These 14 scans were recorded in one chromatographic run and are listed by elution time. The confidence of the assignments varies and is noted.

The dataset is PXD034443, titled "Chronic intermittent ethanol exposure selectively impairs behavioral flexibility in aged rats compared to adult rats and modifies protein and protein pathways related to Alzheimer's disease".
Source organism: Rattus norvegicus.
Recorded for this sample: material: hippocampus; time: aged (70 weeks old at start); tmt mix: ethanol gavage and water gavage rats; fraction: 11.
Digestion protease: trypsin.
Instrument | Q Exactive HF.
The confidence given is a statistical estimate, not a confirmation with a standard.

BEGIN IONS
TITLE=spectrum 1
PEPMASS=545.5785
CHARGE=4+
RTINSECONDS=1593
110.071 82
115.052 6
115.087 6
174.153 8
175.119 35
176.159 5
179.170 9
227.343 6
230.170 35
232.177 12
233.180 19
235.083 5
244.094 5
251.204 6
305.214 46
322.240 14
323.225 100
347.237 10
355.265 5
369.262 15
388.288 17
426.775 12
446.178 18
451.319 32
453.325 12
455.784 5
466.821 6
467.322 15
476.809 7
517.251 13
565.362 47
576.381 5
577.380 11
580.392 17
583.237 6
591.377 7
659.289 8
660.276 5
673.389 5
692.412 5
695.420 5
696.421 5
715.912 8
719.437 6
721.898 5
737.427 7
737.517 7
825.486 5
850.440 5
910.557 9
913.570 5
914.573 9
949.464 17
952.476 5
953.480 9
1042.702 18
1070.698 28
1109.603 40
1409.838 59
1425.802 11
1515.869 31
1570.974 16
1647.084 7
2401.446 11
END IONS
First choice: (tmtpro)-K(tmtpro)PVHPND(-h2o)HVNK(tmtpro)
Chance of being right: 85%
Could also be: other (15%)
Molecular formula: C80[13C]21H162N22[15N]6O24; Bonds covered: 6 of 10; Protein match: Fumarate hydratase, mitochondrial (Fh, P14408)
Matched peaks: 110.07 imm. H; 305.21 intact tag; 369.26 b1++; 446.18 HPND(-h2o) internal; 451.32 y1; 467.32 b3++; 565.36 y2; 659.29 PND(-h2o)HVN internal; 721.90 y10++; 737.52 b1; 1042.70 a4; 1070.70 b4; 1109.60 y7; 1515.87 b8

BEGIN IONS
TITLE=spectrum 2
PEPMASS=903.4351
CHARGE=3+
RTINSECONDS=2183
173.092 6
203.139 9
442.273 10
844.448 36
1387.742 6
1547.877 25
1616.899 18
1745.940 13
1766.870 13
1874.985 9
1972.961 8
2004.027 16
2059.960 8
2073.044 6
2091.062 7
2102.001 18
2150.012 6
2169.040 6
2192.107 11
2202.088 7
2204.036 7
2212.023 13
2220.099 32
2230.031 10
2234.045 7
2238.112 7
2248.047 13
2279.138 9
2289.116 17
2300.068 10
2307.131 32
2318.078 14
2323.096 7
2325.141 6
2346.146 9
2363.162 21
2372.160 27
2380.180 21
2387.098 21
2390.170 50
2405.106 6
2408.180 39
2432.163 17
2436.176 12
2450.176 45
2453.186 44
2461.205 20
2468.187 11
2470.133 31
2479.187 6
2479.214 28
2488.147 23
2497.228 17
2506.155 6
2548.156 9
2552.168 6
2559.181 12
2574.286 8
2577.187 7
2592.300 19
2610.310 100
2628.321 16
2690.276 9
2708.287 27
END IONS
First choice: (tmtpro)-HSVTDK(tmtpro)RDS(ph)EEESESTAL
Chance of being right: 80%
Could also be: (tmtpro)-HSVTDK(tmtpro)RDSEEES(ph)ESTAL (10%); (tmtpro)-HSVTDK(tmtpro)RDSEEESES(ph)TAL (5%)
Localization is not certain.
Matched peaks (top candidate): 203.14 y2; 442.27 b1; 844.45 b5; 1547.88 b8; 1616.90 b9-H3PO4; 1745.94 b10-H3PO4; 1766.87 y13-H3PO4; 1874.99 b11-H3PO4; 1972.96 b11; 2004.03 b12-H3PO4; 2091.06 b13-H3PO4; 2102.00 b12; 2169.04 y17-H3PO4; 2220.10 b14-H3PO4; 2300.07 b14-H2O; 2307.13 b15-H3PO4; 2318.08 b14; 2387.10 b15-H2O; 2405.11 b15; 2408.18 b16-H3PO4; 2479.21 b17-H3PO4; 2488.15 b16-H2O; 2506.16 b16; 2559.18 b17-H2O; 2577.19 b17; 2708.29 parent

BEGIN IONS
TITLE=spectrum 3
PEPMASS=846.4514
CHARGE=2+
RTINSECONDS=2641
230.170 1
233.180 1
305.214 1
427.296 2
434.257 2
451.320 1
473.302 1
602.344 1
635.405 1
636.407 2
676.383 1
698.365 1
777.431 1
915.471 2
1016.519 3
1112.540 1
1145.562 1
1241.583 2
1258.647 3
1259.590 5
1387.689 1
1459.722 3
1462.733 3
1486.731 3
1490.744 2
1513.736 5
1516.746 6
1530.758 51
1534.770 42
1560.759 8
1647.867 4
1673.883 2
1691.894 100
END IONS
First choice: (tmtpro)-ELETPSEEK(tmtpro) plus a sodium ion in place of a proton (+21.982 Da), site not determined
Chance of being right: 40%
Could also be: other (60%)
Matched peaks: 305.21 intact tag; 434.26 b1; 451.32 y1; 676.38 b3; 777.43 b4; 915.47 y5; 1016.52 y6; 1112.54 b7; 1145.56 y7; 1241.58 b8; 1258.65 y8; 1691.89 parent

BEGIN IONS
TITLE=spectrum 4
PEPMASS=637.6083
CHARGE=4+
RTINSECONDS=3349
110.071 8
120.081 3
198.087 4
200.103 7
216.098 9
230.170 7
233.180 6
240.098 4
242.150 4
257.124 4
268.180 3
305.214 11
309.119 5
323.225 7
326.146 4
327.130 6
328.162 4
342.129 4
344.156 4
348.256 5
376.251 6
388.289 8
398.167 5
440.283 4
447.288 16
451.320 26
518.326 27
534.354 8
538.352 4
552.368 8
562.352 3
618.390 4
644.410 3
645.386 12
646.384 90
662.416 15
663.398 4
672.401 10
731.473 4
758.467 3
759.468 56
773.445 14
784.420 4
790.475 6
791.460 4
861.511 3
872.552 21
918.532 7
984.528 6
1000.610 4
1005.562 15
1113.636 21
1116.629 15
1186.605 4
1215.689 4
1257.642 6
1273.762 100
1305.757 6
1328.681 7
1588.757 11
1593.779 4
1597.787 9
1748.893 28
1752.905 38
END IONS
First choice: (tmtpro)-AAAQLLQSQAQQSGAQQT(-h2o)K(tmtpro)
Chance of being right: 80%
Could also be: other (20%)
Matched peaks: 198.09 QS-H2O internal; 200.10 AQ internal; 216.10 QS internal; 242.15 QL internal; 257.12 QQ internal; 305.21 intact tag; 326.15 QSQ-H2O internal; 328.16 QAQ internal; 344.16 QSQ internal; 348.26 a1; 376.25 b1; 447.29 b2; 451.32 y1; 518.33 b3; 534.35 y2; 618.39 a4; 644.41 y3-H2O; 645.39 y3-NH3; 646.38 b4; 662.42 y3; 731.47 a5; 759.47 b5; 773.45 y4-NH3; 790.48 y4; 861.51 y5; 872.55 b6; 918.53 y6; 1000.61 b7; 1005.56 y7

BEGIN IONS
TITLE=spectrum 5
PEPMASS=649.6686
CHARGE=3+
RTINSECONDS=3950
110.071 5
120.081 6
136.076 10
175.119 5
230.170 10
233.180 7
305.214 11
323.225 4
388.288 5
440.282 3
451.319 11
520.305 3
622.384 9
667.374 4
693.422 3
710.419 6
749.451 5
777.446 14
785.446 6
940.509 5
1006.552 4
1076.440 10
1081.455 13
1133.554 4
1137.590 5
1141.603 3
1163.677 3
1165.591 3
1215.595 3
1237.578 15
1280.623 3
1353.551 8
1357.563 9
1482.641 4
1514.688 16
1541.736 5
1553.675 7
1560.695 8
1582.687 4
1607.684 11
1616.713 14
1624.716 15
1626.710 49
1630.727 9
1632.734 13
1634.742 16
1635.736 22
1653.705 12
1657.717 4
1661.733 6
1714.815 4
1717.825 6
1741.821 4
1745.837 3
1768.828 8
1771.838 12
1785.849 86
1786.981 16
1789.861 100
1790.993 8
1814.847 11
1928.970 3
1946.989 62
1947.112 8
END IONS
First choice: (tmtpro)-TNFFGTQDVC(cam)K(tmtpro), carrying a sodium ion in place of a proton (+21.982 Da) at an undetermined site
Chance of being right: 40%
Could also be: other (60%)
Matched peaks: 120.08 imm. F; 305.21 intact tag; 451.32 y1; 520.31 b2; 667.37 b3; 710.42 y3; 1133.55 y7; 1237.58 b8; 1280.62 y8; 1541.74 y10; 1946.99 parent

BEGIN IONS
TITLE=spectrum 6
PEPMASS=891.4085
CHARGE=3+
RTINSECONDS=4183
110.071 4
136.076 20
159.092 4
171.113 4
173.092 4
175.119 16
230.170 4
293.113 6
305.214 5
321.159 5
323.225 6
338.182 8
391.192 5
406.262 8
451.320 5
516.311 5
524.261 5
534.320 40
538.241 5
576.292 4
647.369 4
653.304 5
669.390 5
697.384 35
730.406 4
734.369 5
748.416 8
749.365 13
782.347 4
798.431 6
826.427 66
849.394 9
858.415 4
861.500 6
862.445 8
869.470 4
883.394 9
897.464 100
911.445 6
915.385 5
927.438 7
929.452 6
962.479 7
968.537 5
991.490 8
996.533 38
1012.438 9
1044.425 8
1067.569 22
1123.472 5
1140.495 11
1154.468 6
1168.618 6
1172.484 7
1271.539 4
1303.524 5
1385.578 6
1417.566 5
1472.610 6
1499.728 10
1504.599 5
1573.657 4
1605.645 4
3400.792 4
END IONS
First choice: (tmtpro)-TQYEAVATSNM(diox)QETEEWYR
Chance of being right: 80%
Could also be: other (20%)
Matched peaks: 136.08 imm. Y; 159.09 imm. W; 171.11 AV internal; 173.09 AT internal; 175.12 y1; 293.11 YE internal; 305.21 intact tag; 321.16 y2-NH3; 338.18 y2; 406.26 b1; 516.31 b2-H2O; 524.26 y3; 534.32 b2; 653.30 y4; 669.39 a3; 697.38 b3; 782.35 y5; 798.43 a4; 826.43 b4; 869.47 a5; 883.39 y6; 897.46 b5; 915.39 y15-NH3++; 968.54 a6; 996.53 b6; 1012.44 y7; 1067.57 b7; 1123.47 y8-NH3; 1140.50 y8; 1168.62 b8; 1303.52 y9; 1417.57 y10; 1504.60 y11; 1605.65 y12

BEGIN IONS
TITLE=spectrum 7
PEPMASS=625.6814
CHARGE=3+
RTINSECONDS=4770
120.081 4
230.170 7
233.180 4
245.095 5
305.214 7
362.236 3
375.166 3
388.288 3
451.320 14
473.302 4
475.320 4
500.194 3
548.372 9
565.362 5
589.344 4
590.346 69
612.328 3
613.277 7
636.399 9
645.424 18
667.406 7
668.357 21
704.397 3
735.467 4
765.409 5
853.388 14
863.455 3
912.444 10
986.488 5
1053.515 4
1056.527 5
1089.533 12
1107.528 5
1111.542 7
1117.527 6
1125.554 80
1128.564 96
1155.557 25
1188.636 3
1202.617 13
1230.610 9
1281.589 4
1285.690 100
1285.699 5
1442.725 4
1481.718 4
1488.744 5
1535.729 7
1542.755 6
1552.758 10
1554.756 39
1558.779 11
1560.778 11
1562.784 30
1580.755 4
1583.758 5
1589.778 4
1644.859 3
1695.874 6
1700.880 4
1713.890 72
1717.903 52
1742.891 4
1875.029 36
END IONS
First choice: unknown

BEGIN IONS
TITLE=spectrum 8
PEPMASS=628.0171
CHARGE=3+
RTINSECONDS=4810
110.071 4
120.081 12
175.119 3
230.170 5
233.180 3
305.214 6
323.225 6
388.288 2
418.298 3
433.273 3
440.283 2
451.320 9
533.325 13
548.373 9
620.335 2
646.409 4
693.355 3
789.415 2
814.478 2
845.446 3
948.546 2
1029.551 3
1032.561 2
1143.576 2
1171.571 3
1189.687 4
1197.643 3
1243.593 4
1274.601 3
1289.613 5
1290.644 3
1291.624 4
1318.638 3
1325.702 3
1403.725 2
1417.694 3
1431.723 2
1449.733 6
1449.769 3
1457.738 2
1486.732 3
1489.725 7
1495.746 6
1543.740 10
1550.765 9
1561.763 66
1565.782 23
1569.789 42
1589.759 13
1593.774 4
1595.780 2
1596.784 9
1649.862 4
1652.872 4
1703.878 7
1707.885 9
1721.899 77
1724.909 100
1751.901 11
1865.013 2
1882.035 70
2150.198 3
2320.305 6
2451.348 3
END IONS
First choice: none found

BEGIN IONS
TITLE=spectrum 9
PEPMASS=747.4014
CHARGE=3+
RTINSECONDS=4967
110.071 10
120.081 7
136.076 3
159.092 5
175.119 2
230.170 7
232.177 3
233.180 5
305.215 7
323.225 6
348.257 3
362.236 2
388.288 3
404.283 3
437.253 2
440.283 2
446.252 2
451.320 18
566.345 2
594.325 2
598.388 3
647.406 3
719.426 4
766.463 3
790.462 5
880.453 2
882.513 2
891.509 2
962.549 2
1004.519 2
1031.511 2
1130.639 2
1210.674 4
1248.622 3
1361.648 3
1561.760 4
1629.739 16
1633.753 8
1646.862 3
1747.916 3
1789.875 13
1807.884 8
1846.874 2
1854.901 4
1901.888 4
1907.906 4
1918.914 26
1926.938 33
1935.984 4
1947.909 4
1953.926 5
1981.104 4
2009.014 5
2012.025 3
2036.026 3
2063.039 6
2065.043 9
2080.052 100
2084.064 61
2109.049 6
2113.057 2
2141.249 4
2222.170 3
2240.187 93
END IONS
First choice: no reliable match

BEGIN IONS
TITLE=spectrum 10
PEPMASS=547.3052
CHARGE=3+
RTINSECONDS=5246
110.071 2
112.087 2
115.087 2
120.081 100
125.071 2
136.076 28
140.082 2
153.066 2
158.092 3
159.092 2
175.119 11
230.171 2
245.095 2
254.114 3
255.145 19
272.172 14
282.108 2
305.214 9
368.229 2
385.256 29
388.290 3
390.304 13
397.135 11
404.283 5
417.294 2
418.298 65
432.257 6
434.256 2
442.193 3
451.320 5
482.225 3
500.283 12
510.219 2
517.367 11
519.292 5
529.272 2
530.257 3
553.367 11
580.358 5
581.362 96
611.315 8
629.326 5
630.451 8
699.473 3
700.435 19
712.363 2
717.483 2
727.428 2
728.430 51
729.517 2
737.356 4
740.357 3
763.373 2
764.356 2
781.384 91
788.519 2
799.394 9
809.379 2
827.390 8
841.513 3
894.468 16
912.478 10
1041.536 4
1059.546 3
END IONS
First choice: (tmtpro)-LYFLST(-h2o)EDLPR
Chance of being right: 70%
Could also be: (tmtpro)-LYFLS(-h2o)TEDLPR (20%)
Localization is not certain.
Protein match: A-type potassium channel modulatory protein DPP6 (Dpp6, P46101)
Matched peaks (top candidate): 112.09 imm. R-NH3; 120.08 imm. F; 136.08 imm. Y; 158.09 y1-NH3; 175.12 y1; 255.15 y2-NH3; 272.17 y2; 305.21 intact tag; 368.23 y3-NH3; 385.26 y3; 390.30 a1; 418.30 b1; 500.28 y4; 553.37 a2; 581.36 b2; 611.32 y5-H2O; 629.33 y5; 700.44 a3; 712.36 y6; 728.43 b3; 781.38 y7-H2O; 799.39 y7; 841.51 b4; 894.47 y8-H2O; 912.48 y8; 1041.54 y9-H2O; 1059.55 y9

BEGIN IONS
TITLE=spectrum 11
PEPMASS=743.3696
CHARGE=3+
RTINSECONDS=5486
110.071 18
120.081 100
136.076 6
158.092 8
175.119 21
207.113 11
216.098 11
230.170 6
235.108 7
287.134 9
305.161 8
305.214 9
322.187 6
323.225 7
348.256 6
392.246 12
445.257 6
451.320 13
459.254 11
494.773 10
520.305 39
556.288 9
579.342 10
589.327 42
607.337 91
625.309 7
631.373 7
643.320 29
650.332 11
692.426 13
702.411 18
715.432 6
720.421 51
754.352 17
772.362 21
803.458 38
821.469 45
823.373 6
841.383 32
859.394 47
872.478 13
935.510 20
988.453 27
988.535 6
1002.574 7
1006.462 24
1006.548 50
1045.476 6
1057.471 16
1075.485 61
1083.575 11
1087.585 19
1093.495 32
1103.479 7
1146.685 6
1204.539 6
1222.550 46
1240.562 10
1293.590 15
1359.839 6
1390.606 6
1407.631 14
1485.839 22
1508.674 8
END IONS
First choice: unidentified

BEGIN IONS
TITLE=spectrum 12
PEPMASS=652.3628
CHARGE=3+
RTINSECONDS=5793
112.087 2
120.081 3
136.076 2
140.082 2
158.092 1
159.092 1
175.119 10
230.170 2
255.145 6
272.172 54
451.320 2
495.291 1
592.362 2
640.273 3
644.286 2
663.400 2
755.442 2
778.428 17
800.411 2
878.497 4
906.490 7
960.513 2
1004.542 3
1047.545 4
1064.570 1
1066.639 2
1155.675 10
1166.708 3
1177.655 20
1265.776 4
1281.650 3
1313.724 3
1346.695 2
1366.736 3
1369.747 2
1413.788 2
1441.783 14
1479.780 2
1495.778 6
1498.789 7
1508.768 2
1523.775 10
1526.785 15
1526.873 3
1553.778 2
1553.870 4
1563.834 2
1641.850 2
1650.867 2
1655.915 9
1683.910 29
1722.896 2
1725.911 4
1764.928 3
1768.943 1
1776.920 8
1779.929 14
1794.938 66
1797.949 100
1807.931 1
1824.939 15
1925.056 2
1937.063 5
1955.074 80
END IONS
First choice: (tmtpro)-SSLADISSLLQIEPR with a sodium ion in place of a proton (+21.982 Da); the site is not settled
Chance of being right: 90%
Protein match: Mitochondrial import receptor subunit TOM34 (Tomm34, Q3KRD5)
Matched peaks: 112.09 imm. R-NH3; 158.09 y1-NH3; 175.12 y1; 255.15 y2-NH3; 272.17 y2; 592.36 b3; 663.40 b4; 755.44 y6; 800.41 b5; 1155.68 y10; 1313.72 b10; 1346.70 y12-NH3; 1413.79 a11; 1441.78 b11; 1563.83 y14; 1655.92 a13; 1683.91 b13; 1955.07 parent

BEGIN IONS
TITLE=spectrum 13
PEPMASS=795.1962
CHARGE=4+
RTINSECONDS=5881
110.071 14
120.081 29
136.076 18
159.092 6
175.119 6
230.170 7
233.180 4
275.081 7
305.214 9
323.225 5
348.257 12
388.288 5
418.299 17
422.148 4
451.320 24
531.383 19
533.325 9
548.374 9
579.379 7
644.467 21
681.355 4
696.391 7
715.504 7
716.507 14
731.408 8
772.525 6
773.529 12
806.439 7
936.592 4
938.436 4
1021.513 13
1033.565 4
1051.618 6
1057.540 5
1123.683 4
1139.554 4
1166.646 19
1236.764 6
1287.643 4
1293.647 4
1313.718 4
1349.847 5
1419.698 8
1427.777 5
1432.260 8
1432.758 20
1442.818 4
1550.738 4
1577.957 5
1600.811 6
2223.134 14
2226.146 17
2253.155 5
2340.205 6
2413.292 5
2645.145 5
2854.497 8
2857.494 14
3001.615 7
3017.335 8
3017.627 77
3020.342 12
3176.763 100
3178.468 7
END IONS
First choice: (tmtpro)-K(tmtpro)TPMGIILDALEQQEDSINK(tmtpro), carrying a sodium ion in place of a proton (+21.982 Da) at an undetermined site
Chance of being right: 40%
Could also be: other (60%)
Matched peaks: 305.21 intact tag; 451.32 y1; 1123.68 b5; 1236.76 b6; 1287.64 y8; 1349.85 b7; 1577.96 b9; 1600.81 y11; 2340.21 y18; 2413.29 b16

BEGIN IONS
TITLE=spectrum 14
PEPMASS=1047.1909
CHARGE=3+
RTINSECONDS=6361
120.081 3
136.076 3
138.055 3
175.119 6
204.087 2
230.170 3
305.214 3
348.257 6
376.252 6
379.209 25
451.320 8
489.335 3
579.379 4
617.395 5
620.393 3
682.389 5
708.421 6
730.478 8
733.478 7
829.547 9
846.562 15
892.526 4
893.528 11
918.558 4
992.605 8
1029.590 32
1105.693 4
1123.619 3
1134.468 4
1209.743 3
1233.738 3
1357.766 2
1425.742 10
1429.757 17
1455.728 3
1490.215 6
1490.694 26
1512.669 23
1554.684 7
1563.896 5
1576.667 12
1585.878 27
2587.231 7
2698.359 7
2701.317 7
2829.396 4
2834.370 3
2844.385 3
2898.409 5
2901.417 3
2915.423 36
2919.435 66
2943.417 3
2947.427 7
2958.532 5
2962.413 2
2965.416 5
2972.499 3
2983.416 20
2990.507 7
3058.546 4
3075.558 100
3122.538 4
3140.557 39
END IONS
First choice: (tmtpro)-ALGAIVYITEIDPIC(cam)ALQAC(cam)M(ox)DGFR, carrying a sodium ion in place of a proton (+21.982 Da) at an undetermined site
Chance of being right: 40%
Could also be: other (60%)
Matched peaks: 120.08 imm. F; 136.08 imm. Y; 175.12 y1; 305.21 intact tag; 348.26 a1; 376.25 b1; 379.21 y3; 489.34 b2; 617.40 b4; 730.48 b5; 829.55 b6; 992.61 b7; 1105.69 b8; 1357.77 b10; 1490.69 y13-CH4SO; 1554.68 y13; 1585.88 b12; 2587.23 y23-CH4SO; 2947.43 b24-H2O